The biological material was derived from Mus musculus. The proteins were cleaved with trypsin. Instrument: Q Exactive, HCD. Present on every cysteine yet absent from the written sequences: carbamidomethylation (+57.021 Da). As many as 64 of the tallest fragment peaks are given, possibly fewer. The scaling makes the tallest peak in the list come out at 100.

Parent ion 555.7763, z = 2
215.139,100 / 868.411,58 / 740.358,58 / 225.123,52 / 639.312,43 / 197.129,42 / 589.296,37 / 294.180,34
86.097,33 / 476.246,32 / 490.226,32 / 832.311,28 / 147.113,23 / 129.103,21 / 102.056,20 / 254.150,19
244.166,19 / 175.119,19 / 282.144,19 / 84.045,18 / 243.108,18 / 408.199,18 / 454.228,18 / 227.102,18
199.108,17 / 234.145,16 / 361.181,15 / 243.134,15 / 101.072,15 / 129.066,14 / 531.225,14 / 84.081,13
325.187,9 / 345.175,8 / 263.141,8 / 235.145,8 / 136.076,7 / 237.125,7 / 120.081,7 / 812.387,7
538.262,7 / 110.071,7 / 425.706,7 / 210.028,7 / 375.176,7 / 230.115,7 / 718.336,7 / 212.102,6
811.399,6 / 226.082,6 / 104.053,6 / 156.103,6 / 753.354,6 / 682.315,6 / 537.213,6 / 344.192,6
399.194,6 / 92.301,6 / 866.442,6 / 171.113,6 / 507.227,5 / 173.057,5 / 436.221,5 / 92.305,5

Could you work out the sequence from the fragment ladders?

The neutral mass calculated from the precursor m/z 555.7763 and charge 2+ is 1109.538 Da.

Take water plus a proton (19.018) as the start and read the y series from the C-terminus:
y1 147.113: +128.095 = K
y2 234.145: +87.032 = S
y4 476.246: +242.101 = perhaps N + Q (order unknown)
y5 639.312: +163.066 = Y
y6 740.358: +101.046 = T
y7 811.399: +71.041 = A
y8 868.411: +57.012 = G
How far from the last y ion to MH+? 242.13 = perhaps E + L/I, or K + N (order unknown)

Putting the steps together: <242.13>GATY<242.101>SK. This is not a full sequence.

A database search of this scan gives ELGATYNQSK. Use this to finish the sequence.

242.13 = EL (calculated 242.127)
242.101 = NQ (calculated 242.102)
Peptide mass: 1109.535 Da (calculated).

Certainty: 0.99
Identified fragments: 84.045: imm E-H2O | 84.081: imm K-NH3 | 86.097: imm L/I | 101.072: imm Q | 102.056: a1 | 129.066: GA internal | 129.103: y1-H2O | 136.076: imm Y | 147.113: y1 | 171.113: LG internal | 212.102: GAT-H2O internal | 215.139: a2 | 225.123: b2-H2O | 230.115: GAT internal | 234.145: y2 | 243.108: NQ internal | 243.134: b2 | 282.144: b3-H2O | 344.192: y3-H2O | 345.175: y3-NH3 | 425.706: y8-H2O++ | 454.228: b5-H2O | 476.246: y4 | 639.312: y5 | 740.358: y6 | 811.399: y7 | 868.411: y8